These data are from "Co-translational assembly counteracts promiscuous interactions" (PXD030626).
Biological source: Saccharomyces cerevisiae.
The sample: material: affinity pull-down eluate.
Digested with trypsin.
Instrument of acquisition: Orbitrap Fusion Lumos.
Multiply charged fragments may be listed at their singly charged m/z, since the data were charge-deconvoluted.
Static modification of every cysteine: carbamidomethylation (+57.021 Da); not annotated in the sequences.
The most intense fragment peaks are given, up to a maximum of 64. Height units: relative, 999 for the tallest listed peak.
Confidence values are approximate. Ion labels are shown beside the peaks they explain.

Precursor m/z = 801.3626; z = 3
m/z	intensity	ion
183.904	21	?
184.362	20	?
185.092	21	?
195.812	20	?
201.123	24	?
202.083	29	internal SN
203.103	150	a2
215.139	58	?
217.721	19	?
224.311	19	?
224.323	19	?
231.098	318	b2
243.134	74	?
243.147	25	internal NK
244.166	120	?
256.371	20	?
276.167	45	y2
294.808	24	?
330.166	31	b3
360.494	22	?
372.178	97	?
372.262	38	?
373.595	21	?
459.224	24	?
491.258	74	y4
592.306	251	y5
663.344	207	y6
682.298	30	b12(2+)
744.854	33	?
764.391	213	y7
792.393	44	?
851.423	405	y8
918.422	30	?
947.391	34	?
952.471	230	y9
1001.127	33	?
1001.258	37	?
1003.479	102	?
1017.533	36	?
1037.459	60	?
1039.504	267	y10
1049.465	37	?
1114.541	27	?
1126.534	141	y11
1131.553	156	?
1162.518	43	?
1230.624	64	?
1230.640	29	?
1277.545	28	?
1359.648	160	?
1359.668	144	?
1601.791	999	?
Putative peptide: TEVSNKEEMNNSSTSTATSQTR
Confidence in the match: 0.99
Modified residues: none; Precursor mass error: -0.1 ppm; Intensity explained: 47%; Cleavages seen: 11 of 21; Organism: Saccharomyces cerevisiae; Observed mass: 2401.066 Da; Order not fixed by the main ion series: T1-E2, S4-N11, S19-Q20, T21-R22